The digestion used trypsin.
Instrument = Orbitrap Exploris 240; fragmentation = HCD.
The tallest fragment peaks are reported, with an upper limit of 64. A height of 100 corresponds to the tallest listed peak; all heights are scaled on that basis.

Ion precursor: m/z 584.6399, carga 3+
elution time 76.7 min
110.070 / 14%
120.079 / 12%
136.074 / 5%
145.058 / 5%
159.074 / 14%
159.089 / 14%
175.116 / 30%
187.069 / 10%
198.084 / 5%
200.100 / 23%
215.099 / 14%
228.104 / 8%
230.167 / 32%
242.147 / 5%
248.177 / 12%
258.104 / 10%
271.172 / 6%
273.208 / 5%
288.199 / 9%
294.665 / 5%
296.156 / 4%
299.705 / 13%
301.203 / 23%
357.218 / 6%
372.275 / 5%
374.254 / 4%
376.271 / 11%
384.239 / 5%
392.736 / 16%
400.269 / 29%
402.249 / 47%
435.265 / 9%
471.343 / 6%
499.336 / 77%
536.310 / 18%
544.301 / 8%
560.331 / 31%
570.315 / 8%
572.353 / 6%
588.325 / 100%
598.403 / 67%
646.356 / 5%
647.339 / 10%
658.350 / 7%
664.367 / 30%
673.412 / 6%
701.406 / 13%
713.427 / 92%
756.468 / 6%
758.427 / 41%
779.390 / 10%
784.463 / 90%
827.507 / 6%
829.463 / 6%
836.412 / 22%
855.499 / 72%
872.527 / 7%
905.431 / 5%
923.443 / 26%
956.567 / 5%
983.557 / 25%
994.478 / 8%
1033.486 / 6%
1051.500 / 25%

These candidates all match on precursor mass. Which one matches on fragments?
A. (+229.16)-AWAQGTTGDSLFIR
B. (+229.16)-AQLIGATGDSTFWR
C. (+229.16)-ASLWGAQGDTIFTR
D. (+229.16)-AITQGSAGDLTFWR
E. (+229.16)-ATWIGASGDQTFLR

Candidate E.

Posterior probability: 99%
Explained peaks:
* 120.079 = imm F
* 145.058 = int(SG)
* 159.074 = int(AS)
* 159.089 = imm W
* 175.116 = y1
* 230.167 = intact tag
* 242.147 = int(IGA)
* 271.172 = y2-NH3
* 273.208 = a1
* 288.199 = y2
* 301.203 = b1
* 374.254 = a2
* 384.239 = b2-H2O
* 402.249 = b2
* 435.265 = y3
* 536.310 = y4
* 560.331 = a3
* 570.315 = b3-H2O
* 588.325 = b3
* 646.356 = y5-H2O
* 647.339 = y5-NH3
* 664.367 = y5
* 673.412 = a4
* 701.406 = b4
* 758.427 = b5
* 779.390 = y6
* 829.463 = b6
* 836.412 = y7
* 905.431 = y8-H2O
* 923.443 = y8
* 994.478 = y9
* 1033.486 = y10-H2O
* 1051.500 = y10